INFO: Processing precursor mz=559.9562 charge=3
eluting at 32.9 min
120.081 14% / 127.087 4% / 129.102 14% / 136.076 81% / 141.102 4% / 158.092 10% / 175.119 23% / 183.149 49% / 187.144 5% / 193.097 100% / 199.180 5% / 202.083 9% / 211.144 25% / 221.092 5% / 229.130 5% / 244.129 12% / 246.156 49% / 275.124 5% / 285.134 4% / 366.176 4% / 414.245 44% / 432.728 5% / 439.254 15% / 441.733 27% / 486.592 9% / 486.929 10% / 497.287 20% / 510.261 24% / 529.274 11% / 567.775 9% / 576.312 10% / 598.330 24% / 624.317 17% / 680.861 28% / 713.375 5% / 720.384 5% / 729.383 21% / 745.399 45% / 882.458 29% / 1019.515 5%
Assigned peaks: 244.129 -> y3; 497.287 -> y5; 598.330 -> y6; 745.399 -> y7; 882.458 -> y8; 441.733 -> y8 2+; 1019.515 -> y9; 510.261 -> y9 2+; 567.775 -> y10 2+; 624.317 -> y11 2+; 680.861 -> y12 2+; 729.383 -> y13 2+; 486.592 -> y13 3+; 221.092 -> b2; 432.728 -> y8-H2O 2+; 720.384 -> y13-H2O 2+; 193.097 -> a2; 183.149 -> int. PL-CO; 211.144 -> int. PL; 275.124 -> int. HH; 285.134 -> int. HF; 366.176 -> int. LDH; 439.254 -> int. PLLD; 576.312 -> int. PLLDH; 713.375 -> int. PLLDHH; 120.081 -> imm F; 136.076 -> imm Y; 486.929 -> y13 3+ M+1
Assignment: GYPLLDHHFTPRPGA
ID confidence: 99%
Precursor mass error: +2.6 ppm | Intensity explained: 77% | Cleavages seen: 10 of 14 | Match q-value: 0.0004 | Protein: Soluble lytic murein transglycosylase SdpA (sdpA, A0A0H3C7P1) | Protein positions: 512-526 | Species: Caulobacter vibrioides

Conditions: This sample is of Caulobacter vibrioides origin. Sample details: strain: NA1000 derivative; material: cells; extract: anti-FLAG co-immunoprecipitation after formaldehyde crosslinking. Digestion enzyme: trypsin. Spectra from Q Exactive Plus, fragmentation method HCD.